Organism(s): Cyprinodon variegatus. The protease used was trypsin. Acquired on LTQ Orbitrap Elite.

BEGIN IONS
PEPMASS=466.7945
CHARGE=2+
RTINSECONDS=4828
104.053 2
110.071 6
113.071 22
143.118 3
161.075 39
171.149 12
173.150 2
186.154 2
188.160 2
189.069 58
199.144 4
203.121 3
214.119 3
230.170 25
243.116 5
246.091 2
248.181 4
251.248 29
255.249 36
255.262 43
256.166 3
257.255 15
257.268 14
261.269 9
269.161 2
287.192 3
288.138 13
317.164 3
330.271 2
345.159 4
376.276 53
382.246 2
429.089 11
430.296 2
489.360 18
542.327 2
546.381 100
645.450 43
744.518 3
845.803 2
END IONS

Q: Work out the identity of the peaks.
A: y1 +K[+229.1629] 376.28, y2 +I 489.36, y3 +G 546.38, y4 +V 645.45, y5 +V 744.52, b2 +GM 189.07, b3 +V 288.14, a2 161.08, int. VV-CO 171.15, int. VV 199.14, int. VVG 256.17, imm M 104.05, whole tag 230.17

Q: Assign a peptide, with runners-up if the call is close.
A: GMVVGIK[+229.1629] 98%